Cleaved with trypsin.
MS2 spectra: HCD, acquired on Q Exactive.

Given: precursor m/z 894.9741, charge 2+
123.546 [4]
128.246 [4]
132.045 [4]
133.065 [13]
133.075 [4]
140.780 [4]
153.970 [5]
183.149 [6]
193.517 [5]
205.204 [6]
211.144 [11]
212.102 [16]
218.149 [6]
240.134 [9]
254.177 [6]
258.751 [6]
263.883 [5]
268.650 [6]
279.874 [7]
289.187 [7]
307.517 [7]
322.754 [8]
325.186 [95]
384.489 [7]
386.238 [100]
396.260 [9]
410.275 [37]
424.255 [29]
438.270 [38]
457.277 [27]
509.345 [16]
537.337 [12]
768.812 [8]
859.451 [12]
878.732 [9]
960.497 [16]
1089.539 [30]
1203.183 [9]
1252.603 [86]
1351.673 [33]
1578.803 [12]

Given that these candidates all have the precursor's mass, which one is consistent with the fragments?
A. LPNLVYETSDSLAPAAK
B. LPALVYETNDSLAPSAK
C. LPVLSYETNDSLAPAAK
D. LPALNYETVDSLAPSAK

A, that is, LPNLVYETSDSLAPAAK. Matched b and y ions per candidate: 14 for A, 3 for B, 6 for C and 3 for D.

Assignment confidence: 0.99
Matched peaks:
m/z 183.149: a(2)+
m/z 211.144: b(2)+
m/z 212.102: int PN
m/z 218.149: y(2)+
m/z 240.134: int APA
m/z 289.187: y(3)+
m/z 325.186: b(3)+
m/z 386.238: y(4)+
m/z 410.275: a(4)+
m/z 424.255: int PNLV
m/z 438.270: b(4)+
m/z 457.277: y(5)+
m/z 509.345: a(5)+
m/z 537.337: b(5)+
m/z 859.451: y(9)+
m/z 960.497: y(10)+
m/z 1089.539: y(11)+
m/z 1252.603: y(12)+
m/z 1351.673: y(13)+
m/z 1578.803: y(15)+